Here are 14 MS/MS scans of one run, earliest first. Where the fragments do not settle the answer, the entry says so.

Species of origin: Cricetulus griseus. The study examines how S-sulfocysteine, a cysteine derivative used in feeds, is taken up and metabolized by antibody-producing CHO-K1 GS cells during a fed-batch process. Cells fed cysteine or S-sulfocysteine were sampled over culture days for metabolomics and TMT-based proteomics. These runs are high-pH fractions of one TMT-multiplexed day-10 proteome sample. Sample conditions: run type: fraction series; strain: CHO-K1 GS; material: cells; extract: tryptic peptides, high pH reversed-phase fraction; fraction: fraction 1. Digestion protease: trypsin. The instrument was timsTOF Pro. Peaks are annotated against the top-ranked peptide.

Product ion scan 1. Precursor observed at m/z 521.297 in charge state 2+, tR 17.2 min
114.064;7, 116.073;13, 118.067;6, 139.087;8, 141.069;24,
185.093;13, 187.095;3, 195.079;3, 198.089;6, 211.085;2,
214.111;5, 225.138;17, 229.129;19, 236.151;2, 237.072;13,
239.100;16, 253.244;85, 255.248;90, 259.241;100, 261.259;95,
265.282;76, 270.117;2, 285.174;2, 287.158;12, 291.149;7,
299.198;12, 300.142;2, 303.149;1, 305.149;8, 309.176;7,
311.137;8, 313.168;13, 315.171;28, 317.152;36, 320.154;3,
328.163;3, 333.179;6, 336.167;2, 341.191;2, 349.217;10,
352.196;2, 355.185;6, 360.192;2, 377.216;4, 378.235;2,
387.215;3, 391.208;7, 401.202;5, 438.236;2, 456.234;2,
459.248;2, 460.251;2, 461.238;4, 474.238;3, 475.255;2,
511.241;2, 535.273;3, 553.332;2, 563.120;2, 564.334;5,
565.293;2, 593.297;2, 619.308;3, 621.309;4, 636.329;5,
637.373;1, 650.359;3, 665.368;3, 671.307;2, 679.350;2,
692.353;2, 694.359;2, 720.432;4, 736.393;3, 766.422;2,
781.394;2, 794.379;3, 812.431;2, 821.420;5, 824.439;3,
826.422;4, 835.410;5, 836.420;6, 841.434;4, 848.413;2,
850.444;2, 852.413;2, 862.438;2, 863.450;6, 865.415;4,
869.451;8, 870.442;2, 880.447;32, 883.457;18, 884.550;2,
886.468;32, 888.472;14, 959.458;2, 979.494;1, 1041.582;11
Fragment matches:
360.192	y3-NH3
377.216	y3
460.251	y4-H2O
461.238	y4-NH3
535.273	y5
564.334	b3
619.308	y6-NH3
636.329	y6
665.368	b4
766.422	b5
1041.582	precursor
Candidates, best first: {"[TMTpro]-TTGTTTR": "favoured"}

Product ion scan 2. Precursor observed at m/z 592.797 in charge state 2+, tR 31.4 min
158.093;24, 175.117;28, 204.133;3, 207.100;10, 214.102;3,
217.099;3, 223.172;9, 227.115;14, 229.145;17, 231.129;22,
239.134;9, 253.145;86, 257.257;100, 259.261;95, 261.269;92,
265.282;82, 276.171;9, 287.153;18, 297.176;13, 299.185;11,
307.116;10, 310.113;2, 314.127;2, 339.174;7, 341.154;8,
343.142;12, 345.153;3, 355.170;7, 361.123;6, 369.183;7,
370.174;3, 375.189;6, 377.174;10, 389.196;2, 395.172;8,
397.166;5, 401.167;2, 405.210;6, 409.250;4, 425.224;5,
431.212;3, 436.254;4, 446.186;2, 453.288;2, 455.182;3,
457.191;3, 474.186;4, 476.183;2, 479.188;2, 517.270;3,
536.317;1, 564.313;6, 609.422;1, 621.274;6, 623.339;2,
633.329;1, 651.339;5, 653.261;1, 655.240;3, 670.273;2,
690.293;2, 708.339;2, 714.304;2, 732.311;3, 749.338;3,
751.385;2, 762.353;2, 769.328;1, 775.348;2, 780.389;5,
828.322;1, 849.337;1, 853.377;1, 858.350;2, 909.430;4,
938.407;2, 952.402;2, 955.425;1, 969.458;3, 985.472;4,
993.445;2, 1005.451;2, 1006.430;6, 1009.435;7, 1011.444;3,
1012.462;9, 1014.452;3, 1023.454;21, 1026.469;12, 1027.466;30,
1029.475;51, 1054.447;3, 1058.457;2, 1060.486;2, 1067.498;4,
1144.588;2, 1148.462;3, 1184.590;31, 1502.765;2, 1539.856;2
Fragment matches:
158.093	y1-NH3
175.117	y1
276.171	y2
405.210	y3
436.254	b1
536.317	a2
564.313	b2
621.274	y5
623.339	a3
633.329	b3-H2O
651.339	b3
732.311	y6-NH3
749.338	y6
780.389	b4
909.430	b5
993.445	b6-NH3
1184.590	precursor
Candidates, best first: {"[TMTpro]-MQSEETR": "favoured"}

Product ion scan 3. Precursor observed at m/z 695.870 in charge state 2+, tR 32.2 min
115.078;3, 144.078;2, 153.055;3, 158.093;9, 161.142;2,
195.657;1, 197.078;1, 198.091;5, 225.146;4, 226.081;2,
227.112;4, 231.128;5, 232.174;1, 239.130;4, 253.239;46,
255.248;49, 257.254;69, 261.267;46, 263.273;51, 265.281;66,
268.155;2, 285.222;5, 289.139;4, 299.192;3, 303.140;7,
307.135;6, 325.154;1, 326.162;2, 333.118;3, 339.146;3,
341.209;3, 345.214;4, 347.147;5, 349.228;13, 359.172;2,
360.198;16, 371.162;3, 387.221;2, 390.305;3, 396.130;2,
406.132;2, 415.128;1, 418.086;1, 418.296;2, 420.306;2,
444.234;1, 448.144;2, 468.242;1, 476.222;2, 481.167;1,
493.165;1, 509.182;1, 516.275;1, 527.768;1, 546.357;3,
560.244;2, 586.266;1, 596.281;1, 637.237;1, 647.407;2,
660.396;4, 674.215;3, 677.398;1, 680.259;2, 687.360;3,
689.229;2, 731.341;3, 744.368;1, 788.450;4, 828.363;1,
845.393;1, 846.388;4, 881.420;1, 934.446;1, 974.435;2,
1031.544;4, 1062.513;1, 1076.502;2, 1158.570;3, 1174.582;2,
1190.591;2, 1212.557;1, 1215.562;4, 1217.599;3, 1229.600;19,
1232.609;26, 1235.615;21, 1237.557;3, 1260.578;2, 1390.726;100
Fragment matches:
158.093	y1-NH3
360.198	y3
390.305	a1
418.296	b1
546.357	b2
586.266	y5-NH3
660.396	b3
687.360	precursor-NH3++
731.341	y6
788.450	b4
828.363	y7-NH3
845.393	y7
1031.544	b6
1390.726	precursor
Candidates, best first: {"[TMTpro]-LQNQQN[Deamidated]GQR": "uncertain"}

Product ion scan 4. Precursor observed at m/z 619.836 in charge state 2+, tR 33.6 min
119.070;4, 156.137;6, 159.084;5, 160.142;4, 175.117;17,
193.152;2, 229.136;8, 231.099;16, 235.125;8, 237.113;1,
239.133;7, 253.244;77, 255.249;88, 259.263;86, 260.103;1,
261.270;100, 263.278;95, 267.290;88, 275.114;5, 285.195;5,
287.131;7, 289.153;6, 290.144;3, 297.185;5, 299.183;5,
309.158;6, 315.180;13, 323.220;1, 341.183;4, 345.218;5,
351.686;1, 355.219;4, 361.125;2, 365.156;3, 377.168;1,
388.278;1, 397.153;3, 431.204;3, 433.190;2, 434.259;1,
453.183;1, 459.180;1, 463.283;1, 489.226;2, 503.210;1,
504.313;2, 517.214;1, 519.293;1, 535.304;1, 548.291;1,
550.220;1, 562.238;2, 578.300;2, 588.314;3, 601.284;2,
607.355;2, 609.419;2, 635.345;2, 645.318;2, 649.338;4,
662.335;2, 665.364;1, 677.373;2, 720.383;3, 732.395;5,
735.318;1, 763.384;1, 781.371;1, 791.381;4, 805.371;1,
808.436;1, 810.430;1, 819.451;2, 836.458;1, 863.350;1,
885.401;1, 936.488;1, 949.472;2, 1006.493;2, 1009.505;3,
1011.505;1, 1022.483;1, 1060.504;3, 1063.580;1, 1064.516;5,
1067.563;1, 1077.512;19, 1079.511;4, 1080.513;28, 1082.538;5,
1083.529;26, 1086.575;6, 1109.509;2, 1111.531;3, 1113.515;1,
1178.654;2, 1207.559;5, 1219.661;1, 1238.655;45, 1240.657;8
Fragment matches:
175.117	y1
315.180	y3-H2O
434.259	b1
519.293	y5
548.291	b2
649.338	b3
720.383	b4
819.451	b5
1238.655	precursor
Candidates, best first: {"[TMTpro]-ENTAVSTGR": "outside chance"}

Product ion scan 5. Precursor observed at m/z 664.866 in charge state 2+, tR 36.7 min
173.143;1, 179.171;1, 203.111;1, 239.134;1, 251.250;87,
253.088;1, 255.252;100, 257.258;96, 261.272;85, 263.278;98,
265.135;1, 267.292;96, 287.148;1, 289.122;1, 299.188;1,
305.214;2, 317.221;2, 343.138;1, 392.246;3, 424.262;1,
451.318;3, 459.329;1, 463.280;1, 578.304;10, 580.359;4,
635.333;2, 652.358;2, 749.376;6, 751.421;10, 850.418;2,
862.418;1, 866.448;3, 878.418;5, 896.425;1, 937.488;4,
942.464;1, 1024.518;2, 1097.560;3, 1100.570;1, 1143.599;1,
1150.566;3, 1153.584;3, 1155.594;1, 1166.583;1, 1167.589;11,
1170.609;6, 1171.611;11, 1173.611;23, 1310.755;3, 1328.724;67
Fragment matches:
305.214	whole tag
392.246	b1
451.318	y1
463.280	b2
578.304	b3
580.359	y2
635.333	b4
749.376	b5
751.421	y4
850.418	a6
866.448	y5
878.418	b6
937.488	y6
1328.724	precursor
Candidates, best first: {"[TMTpro]-SADGNEK[TMTpro]": "probable"}

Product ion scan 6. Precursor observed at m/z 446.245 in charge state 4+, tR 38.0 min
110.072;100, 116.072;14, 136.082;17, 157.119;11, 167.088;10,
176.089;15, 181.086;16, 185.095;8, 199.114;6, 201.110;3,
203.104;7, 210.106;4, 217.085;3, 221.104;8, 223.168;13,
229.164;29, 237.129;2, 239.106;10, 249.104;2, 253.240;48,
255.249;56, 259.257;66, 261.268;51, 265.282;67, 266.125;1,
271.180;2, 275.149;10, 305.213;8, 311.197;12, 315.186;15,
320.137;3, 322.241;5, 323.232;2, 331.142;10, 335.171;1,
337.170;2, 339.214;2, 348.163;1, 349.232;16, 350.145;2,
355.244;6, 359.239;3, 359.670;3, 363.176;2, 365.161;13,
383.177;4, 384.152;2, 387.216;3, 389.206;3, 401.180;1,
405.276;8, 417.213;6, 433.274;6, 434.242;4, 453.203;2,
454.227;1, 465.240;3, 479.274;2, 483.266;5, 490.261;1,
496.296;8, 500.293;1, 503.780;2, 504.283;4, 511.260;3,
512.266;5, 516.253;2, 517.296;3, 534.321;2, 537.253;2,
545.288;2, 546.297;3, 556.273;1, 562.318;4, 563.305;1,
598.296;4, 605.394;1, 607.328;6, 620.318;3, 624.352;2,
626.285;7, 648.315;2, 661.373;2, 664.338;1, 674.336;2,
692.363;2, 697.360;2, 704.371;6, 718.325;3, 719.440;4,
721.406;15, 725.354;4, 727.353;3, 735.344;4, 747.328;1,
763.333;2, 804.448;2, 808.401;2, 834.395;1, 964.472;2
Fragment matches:
110.072	imm H
271.180	y2-NH3
305.213	whole tag
359.239	y3
405.276	a1
433.274	b1
479.274	y4-NH3
496.296	y4
503.780	y8++
534.321	a2
545.288	b2-NH3
562.318	b2
607.328	y5-NH3
624.352	y5
661.373	b3
704.371	y6-NH3
721.406	y6
Candidates, best first: {"[TMTpro]-QEVDERPQHALR": "probable"}

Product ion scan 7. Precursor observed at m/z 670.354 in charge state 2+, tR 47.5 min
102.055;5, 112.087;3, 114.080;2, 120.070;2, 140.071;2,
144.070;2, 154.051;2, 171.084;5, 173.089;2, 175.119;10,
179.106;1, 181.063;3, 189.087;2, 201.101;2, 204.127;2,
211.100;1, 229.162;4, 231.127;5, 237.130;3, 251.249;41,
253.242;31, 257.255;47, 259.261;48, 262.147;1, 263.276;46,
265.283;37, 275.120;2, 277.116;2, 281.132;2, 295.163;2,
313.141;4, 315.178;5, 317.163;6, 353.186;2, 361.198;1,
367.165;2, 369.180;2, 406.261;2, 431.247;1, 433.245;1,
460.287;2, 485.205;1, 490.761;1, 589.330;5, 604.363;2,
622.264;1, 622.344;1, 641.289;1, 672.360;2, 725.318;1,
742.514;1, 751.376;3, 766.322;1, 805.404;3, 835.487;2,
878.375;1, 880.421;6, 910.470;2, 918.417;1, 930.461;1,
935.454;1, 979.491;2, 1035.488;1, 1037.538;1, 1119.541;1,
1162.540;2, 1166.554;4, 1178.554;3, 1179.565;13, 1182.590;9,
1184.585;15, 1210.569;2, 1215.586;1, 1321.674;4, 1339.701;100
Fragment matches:
102.055	imm E
112.087	imm R-NH3
175.119	y1
262.147	y2
406.261	b1
460.287	y4
589.330	y5
751.376	b4
805.404	y7
880.421	b5
979.491	b6
1339.701	precursor
Candidates, best first: {"[TMTpro]-TESEEVVSR": "probable"}

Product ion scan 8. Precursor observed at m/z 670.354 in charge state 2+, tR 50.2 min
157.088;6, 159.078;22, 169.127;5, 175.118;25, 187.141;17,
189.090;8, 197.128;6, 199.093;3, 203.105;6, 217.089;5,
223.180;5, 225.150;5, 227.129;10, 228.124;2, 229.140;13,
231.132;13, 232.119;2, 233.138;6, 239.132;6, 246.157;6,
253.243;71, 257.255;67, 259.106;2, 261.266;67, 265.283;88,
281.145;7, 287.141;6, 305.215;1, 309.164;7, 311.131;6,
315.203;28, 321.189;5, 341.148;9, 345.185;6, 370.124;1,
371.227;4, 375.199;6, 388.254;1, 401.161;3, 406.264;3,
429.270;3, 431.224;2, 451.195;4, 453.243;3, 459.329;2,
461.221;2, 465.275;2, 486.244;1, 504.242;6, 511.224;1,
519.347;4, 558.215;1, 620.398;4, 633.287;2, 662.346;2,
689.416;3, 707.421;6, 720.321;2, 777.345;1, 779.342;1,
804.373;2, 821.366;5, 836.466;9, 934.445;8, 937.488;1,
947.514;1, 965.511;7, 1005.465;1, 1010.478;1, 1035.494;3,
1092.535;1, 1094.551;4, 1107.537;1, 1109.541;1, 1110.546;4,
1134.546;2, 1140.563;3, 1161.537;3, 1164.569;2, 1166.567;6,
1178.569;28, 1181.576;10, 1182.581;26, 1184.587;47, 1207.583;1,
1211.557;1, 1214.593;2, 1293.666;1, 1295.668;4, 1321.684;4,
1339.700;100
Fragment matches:
175.118	y1
246.157	y2
305.215	whole tag
375.199	y3
406.264	b1
504.242	y4
519.347	b2
620.398	b3
633.287	y5
689.416	b4-H2O
707.421	b4
720.321	y6
821.366	y7
836.466	b5
934.445	y8
947.514	b6-H2O
965.511	b6
1094.551	b7
1339.700	precursor
Candidates, best first: {"[TMTpro]-TLTSEEEAR": "probable"}

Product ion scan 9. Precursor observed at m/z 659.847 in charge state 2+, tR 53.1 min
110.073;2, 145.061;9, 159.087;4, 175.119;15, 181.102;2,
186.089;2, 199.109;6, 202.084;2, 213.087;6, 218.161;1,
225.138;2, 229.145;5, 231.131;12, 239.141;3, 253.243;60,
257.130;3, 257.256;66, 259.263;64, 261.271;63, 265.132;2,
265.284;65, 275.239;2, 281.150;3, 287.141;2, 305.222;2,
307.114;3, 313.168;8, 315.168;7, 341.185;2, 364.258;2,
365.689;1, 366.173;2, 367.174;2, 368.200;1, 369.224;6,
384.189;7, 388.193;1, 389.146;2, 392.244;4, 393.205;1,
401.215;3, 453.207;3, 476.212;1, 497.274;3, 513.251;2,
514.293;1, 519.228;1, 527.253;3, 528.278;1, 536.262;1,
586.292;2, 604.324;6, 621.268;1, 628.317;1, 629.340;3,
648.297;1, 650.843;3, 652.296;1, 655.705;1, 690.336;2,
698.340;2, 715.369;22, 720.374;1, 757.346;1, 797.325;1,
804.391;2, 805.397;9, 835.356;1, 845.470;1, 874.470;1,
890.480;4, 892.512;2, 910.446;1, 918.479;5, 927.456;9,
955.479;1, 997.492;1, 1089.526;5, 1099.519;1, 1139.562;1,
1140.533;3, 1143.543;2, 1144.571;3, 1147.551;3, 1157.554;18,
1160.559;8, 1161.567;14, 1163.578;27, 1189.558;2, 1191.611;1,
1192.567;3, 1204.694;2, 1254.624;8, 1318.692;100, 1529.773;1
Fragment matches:
175.119	y1
384.189	y3-NH3
392.244	b1
401.215	y3
497.274	y4-NH3
514.293	y4
604.324	b3
650.843	precursor-H2O++
698.340	y7-NH3
715.369	y7
805.397	b6
890.480	a7
918.479	b7
927.456	y9
1144.571	b9
1318.692	precursor
Candidates, best first: {"[TMTpro]-SPDSGGLPER": "uncertain"}

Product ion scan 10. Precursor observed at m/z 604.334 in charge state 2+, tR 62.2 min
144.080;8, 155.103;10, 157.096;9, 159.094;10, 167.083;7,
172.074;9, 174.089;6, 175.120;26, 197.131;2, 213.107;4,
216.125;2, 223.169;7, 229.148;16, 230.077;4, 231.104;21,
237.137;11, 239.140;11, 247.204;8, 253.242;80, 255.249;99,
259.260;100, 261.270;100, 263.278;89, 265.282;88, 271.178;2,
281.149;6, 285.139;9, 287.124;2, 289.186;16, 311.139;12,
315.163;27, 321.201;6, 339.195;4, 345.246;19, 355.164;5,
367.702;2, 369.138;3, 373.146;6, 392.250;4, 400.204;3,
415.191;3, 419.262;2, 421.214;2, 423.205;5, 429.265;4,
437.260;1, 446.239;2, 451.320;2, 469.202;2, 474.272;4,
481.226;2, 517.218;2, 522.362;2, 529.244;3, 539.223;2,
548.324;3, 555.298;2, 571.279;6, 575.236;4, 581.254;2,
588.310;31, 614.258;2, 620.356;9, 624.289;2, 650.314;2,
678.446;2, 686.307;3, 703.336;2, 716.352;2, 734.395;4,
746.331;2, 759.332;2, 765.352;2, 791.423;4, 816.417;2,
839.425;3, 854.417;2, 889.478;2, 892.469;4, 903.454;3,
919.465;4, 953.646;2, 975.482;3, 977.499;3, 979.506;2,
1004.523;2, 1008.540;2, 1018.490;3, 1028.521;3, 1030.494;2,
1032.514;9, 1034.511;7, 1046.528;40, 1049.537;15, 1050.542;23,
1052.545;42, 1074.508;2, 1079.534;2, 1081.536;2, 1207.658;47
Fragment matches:
175.120	y1
271.178	y2-NH3
392.250	b1
400.204	y7-NH3++
474.272	y4
571.279	y5-NH3
588.310	y5
620.356	b3
686.307	y6-NH3
703.336	y6
734.395	b4
791.423	b5
816.417	y7
903.454	b6-NH3
1207.658	precursor
Candidates, best first: {"[TMTpro]-SLDNGELR": "probable"}

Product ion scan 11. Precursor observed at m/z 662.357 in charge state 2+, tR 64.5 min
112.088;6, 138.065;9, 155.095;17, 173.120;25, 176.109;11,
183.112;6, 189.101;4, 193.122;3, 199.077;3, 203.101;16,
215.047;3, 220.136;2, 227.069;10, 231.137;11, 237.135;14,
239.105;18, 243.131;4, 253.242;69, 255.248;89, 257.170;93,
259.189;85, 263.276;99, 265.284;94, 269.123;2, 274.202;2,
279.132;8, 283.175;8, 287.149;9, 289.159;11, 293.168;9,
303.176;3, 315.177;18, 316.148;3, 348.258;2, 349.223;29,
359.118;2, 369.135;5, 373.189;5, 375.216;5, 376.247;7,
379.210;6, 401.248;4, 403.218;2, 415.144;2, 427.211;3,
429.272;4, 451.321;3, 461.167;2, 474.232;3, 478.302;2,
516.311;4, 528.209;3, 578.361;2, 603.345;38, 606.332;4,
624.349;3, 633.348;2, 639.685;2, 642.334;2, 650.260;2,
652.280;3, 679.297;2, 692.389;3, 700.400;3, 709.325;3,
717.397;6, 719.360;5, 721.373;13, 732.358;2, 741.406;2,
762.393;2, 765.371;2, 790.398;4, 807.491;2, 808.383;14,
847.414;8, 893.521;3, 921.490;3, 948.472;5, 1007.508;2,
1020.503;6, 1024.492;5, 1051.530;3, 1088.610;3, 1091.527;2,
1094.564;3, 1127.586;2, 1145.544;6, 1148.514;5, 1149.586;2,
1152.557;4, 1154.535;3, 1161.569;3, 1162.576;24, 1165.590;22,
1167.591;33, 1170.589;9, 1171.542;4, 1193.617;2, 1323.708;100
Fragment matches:
112.088	imm R-NH3
293.168	y5-H2O++
348.258	a1
376.247	b1
516.311	y4
603.345	y5
606.332	b3
721.373	b4
790.398	b5-H2O
847.414	y7
921.490	b6
948.472	y8
1149.586	b8
1323.708	precursor
Candidates, best first: {"[TMTpro]-ATEDSLEVR": "favoured"}

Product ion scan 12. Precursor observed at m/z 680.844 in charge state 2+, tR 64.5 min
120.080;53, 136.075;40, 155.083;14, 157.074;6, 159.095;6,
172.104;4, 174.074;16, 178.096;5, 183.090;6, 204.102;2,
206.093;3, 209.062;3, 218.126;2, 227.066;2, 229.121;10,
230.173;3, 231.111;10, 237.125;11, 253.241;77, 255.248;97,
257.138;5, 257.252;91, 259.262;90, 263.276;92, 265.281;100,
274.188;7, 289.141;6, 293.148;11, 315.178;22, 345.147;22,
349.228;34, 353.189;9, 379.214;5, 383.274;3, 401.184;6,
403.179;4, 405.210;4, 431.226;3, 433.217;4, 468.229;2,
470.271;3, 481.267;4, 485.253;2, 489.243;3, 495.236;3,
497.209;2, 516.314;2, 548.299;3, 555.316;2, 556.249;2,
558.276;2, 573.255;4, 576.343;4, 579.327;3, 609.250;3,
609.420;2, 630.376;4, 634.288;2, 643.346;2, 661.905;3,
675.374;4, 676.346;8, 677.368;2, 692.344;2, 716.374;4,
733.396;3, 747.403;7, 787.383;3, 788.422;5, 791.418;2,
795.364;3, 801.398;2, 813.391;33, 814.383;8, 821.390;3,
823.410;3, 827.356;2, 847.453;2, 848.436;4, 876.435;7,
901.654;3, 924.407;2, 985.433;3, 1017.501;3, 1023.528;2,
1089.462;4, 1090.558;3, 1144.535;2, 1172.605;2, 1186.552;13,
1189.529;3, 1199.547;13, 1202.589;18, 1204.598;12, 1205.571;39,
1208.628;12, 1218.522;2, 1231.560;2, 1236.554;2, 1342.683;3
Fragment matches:
120.080	imm F
136.075	imm Y
468.229	y3-NH3
485.253	y3
548.299	b3
676.346	b4
747.403	b5
795.364	y6-H2O
813.391	y6
848.436	a6
876.435	b6
985.433	y8
1186.552	b8
Candidates, best first: {"[TMTpro]-AGDQAEFYR": "outside chance"}

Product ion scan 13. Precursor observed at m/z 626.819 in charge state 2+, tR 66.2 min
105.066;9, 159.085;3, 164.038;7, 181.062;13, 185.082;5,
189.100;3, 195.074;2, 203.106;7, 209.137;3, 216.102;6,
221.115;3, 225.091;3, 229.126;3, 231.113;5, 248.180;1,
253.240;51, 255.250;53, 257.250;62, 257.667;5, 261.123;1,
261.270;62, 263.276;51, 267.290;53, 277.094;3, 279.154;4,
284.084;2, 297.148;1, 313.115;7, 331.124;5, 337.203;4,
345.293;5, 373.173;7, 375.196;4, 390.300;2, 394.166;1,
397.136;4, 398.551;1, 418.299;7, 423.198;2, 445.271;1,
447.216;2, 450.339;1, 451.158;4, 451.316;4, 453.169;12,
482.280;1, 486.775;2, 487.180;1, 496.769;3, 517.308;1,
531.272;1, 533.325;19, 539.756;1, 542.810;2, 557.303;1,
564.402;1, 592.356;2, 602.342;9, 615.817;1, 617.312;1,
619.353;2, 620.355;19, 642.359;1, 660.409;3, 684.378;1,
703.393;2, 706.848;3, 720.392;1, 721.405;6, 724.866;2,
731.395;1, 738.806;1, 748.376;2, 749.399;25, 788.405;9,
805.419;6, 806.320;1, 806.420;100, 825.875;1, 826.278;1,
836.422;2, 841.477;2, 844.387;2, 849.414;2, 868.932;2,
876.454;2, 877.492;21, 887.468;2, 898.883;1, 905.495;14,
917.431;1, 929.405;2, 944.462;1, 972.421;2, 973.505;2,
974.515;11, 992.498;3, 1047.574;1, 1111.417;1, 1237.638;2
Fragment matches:
261.123	y2
331.124	y3-NH3
373.173	SEGV internal
390.300	a1
418.299	b1
447.216	y4
533.325	b2
592.356	a3
602.342	b3-H2O
620.355	b3
721.405	a4
731.395	b4-H2O
749.399	b4
788.405	b5-H2O
806.420	b5
877.492	a6
887.468	b6-H2O
905.495	b6
974.515	b7-H2O
Candidates, best first: {"[TMTpro]-IDSEGVSQN": "secure"}

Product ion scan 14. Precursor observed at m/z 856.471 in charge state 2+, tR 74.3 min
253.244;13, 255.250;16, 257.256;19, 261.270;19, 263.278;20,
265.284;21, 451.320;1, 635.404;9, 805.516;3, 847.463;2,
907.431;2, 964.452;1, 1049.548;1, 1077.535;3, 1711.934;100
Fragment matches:
451.320	y1
635.404	y3
805.516	y5
847.463	precursor-H2O++
907.431	b6
964.452	b7
1049.548	a8
1077.535	b8
1711.934	precursor
Candidates, best first: {"[TMTpro]-GATEEDGIPSK[TMTpro]": "probable"}